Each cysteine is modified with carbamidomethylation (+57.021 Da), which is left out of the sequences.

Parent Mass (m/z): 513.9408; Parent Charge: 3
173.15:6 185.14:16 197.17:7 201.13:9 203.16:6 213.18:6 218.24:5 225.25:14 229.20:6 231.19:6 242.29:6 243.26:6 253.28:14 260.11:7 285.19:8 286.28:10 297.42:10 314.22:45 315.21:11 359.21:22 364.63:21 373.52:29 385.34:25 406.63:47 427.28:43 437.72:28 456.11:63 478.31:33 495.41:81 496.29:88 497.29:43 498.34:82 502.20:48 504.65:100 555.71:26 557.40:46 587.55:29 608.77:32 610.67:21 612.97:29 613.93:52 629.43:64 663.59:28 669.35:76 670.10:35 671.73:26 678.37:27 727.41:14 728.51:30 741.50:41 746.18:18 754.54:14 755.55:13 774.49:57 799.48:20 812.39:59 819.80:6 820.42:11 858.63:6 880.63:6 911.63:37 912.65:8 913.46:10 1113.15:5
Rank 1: IAEEAGAVAVMALER[+10.0083] (prob. 99%)
Mods: a heavy SILAC label on R15 | Chemical formula: C59[13C]6H112N14[15N]4O22S | Calculated monoisotopic mass: 1538.8002 Da | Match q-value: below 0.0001 | Measured neutral mass: 1538.801 Da | Residues the ladder does not order: I1-V8, L13-R15
Ion assignments: 185.14 [y1 or b2], 286.28 [a3 or b6++], 314.22 [y2 or b3], 406.63 [b9++], 427.28 [y3], 456.11 [b10++], 496.29 [b5-H2O], 498.34 [y4], 557.40 [b12++], 613.93 [y12++ or b13++], 629.43 [y5], 669.35 [b14-H2O++ or y13-H2O++], 678.37 [y13++ or b14++], 728.51 [y6], 741.50 [b8], 799.48 [y7], 812.39 [b9], 880.63 [y8-H2O], 911.63 [b10], 912.65 [b10 isotope]

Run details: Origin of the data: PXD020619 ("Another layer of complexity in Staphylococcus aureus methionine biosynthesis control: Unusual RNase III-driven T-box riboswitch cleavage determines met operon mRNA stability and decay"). Origin (species): Staphylococcus aureus subsp. aureus str. Newman. The sample: strain: Newman; material: cells; medium: chemically defined medium without methionine; treatment: methionine addition after methionine deprivation; dose: 10 mM methionine. Proteolytic enzyme: trypsin. Fragment tolerance: 0.5 m/z.